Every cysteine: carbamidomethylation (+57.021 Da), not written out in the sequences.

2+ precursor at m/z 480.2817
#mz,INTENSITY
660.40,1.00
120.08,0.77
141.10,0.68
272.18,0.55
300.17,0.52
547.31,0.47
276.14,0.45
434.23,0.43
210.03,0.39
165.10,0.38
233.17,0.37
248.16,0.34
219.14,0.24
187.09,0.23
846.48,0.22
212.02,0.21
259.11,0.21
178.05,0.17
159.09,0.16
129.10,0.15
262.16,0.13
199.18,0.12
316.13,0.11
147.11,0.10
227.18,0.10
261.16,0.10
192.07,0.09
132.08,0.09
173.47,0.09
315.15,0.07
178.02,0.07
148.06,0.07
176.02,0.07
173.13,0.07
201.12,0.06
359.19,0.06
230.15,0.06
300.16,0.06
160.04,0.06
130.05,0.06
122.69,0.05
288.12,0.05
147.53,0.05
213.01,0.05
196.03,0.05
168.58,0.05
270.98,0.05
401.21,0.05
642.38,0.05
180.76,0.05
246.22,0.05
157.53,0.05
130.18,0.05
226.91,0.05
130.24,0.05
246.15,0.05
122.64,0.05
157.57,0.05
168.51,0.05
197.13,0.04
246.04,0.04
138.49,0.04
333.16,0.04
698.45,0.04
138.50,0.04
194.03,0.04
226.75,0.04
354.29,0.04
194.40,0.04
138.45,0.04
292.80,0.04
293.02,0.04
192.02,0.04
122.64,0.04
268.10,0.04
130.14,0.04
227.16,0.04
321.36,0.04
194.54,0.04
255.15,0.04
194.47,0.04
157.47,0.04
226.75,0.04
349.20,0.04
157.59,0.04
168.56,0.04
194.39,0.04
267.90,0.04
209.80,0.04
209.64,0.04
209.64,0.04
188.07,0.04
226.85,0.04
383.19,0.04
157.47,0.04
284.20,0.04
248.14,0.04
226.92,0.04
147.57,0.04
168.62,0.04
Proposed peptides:
* LWIIGETK, probability 99%
Mass error: +0.1 ppm; Share of listed intensity explained: 35%; Bond coverage: 6 of 7; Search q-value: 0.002; Protein: RNA polymerase alpha subunit C-terminal domain-containing protein (KsCSTR_05280, Q1Q053); Residues: 72-79; Species: Kuenenia stuttgartiensis; Observed mass: 958.549 Da; Residues the ladder does not order: G5-E6
Annotated peaks: 147.11 -> y1, 248.16 -> y2, 434.23 -> y4, 547.31 -> y5, 660.40 -> y6, 846.48 -> y7, 300.17 -> b2, 129.10 -> y1-H2O, 230.15 -> y2-H2O, 359.19 -> y3-H2O, 642.38 -> y6-H2O, 272.18 -> a2, 284.20 -> int. IIG, 288.12 -> int. GET, 300.16 -> int. IGE, 401.21 -> int. IGET, 159.09 -> immonium W

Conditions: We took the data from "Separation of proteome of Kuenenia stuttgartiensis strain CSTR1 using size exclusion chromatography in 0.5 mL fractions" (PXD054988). This one is from Candidatus Kuenenia stuttgartensis. Recorded for this sample: run type: fraction series; strain: CSTR1; material: cell extract; extract: size exclusion fraction F4 (0.5 mL); fraction: F4. The sample was digested using trypsin. Instrument and fragmentation method: Orbitrap Fusion, HCD.